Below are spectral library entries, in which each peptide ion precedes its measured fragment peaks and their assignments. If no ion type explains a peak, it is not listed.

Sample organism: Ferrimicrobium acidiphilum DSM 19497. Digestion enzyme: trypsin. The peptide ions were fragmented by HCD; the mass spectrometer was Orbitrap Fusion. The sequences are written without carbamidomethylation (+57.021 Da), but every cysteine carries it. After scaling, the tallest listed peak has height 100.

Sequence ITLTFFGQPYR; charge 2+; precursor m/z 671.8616
120.081	10	immonium F
175.118	4	y1
187.144	25	a2
197.128	23	b2-H2O
215.139	29	b2
221.128	4	internal TF-CO
249.124	5	internal TF
310.213	17	b3-H2O
411.259	6	b4-H2O
418.206	7	y3-NH3
429.269	6	b4
435.236	25	y3
563.295	9	y4
620.317	53	y5
662.853	5	precursor-H2O^2
767.386	86	y6
914.452	85	y7
1015.500	100	y8
1110.585	6	y9-H2O
1128.586	60	y9
1211.617	4	y10-H2O
1229.636	21	y10
How sure: 99%

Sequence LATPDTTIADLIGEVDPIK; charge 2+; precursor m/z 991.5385
157.133	6	a2
185.128	20	b2
286.178	18	b3
314.135	14	internal TPD
357.249	32	y3
472.279	11	y4
528.270	8	internal PDTTI
571.344	8	y5
599.302	15	b6
700.375	8	y6
757.410	62	y7
839.950	15	y16-H2O^2
848.958	32	y16^2
849.455	43	y16^2 iso1
870.495	30	y8
890.468	20	y17-H2O^2
899.480	20	y17^2
982.531	9	precursor-H2O^2
983.042	12	precursor-NH3^2
983.570	26	y9
1098.606	37	y10
1169.643	100	y11
1282.733	39	y12
1383.778	34	y13
1484.829	18	y14
1599.841	9	y15
1696.901	41	y16
How sure: 99%